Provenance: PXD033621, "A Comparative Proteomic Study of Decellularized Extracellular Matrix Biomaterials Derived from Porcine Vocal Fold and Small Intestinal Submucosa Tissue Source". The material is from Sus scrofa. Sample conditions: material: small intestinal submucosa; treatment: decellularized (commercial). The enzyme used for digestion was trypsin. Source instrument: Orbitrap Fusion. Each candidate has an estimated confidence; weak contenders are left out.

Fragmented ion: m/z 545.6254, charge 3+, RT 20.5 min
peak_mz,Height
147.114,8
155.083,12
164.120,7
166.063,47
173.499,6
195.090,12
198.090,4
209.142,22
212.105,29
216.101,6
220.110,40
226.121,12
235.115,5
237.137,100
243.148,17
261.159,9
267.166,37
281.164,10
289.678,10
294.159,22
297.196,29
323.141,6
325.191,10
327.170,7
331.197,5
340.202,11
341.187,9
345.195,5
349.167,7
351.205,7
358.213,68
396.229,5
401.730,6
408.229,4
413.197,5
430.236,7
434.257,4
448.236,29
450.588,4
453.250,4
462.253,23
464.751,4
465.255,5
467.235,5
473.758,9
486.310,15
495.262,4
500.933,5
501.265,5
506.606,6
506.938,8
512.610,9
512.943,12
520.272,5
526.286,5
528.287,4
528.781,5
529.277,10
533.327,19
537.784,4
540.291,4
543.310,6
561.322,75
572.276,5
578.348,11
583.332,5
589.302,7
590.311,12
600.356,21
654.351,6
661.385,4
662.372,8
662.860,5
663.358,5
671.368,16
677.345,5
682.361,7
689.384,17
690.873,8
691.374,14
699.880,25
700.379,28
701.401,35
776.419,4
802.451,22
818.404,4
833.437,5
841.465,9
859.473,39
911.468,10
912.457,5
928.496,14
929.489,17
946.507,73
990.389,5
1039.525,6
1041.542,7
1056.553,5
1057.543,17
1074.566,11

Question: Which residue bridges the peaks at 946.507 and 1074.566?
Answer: The gap equals 128.059 and corresponds to glutamine (Q), which has a residue mass of 128.059.

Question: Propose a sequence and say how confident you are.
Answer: VHGPGLQSGTTNKPNK
Posterior probability: 0.99

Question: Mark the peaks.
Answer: y1 (147.11), y2 (261.16), y3 (358.21), y4 (486.31), y5 (600.36), y6 (701.40), y6++ (351.21), y7 (802.45), y7++ (401.73), y8 (859.47), y9 (946.51), y9++ (473.76), y10 (1074.57), y10++ (537.78), y13++ (671.37), y14++ (699.88), y15+++ (512.61), b2 (237.14), b3 (294.16), b5 (448.24), b6 (561.32), b6++ (281.16), b7 (689.38), b7++ (345.20), b8 (776.42), b9 (833.44), y2-H2O (243.15), y3-H2O (340.20), y3-NH3 (341.19), y5-NH3 (583.33), y8-H2O (841.47), y9-H2O (928.50), y9-NH3 (929.49), y9-H2O++ (464.75), y10-H2O (1056.55), y10-NH3 (1057.54), y10-H2O++ (528.78), y10-NH3++ (529.28), y13-NH3++ (662.86), y14-H2O++ (690.87), b6-H2O (543.31), a2 (209.14), a6 (533.33), a7 (661.39), int(GP) (155.08), int(HG) (195.09), int(QS-H2O) (198.09), int(PN) (212.11), int(QS) (216.10), int(GPGL) (325.19), int(HGPG) (349.17), int(PGLQ) (396.23), y9-H2O++ isotope (465.26), y15+++ isotope (512.94), y13-NH3++ isotope (663.36), y14++ isotope (700.38)